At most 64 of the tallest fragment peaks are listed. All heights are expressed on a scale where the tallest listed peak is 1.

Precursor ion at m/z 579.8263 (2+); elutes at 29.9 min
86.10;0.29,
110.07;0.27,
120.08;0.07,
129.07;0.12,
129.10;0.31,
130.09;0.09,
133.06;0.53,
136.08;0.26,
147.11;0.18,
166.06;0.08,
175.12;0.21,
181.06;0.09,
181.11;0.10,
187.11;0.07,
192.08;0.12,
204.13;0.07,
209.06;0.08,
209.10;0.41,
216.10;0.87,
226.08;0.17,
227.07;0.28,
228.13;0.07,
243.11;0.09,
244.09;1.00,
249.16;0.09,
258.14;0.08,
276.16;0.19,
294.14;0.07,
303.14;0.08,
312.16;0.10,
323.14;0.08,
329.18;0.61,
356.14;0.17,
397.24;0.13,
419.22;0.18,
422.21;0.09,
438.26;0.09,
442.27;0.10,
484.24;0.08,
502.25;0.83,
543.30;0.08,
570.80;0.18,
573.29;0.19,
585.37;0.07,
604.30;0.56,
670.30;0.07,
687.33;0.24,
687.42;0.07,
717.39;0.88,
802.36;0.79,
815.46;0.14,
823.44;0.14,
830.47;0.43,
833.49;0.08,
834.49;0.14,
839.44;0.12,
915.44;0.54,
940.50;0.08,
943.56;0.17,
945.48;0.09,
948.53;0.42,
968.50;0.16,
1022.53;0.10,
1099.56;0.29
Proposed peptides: {"TNLIIGQSGAGK": "99%"}
Molecular formula: C49H87N15O17
Intensity explained: 34%
Bond coverage: 7 of 11
Measured neutral mass: 1157.638 Da
Peak identities: {"86.10": "imm L/I", "129.10": "y1-H2O", "130.09": "y1-NH3", "147.11": "y1", "187.11": "y2-NH3", "204.13": "y2", "216.10": "b2", "258.14": "y3-NH3", "294.14": "y7-NH3²⁺", "312.16": "b3-NH3", "329.18": "b3", "419.22": "y5", "442.27": "b4", "604.30": "y7", "717.39": "y8", "830.47": "y9", "943.56": "y10"}

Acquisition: The sample was obtained from Prevotella intermedia ATCC 25611 = DSM 20706. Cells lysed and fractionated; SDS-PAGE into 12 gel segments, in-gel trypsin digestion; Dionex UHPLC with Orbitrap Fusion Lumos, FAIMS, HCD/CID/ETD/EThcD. The digestion used trypsin. The mass spectrometer was Orbitrap Fusion Lumos.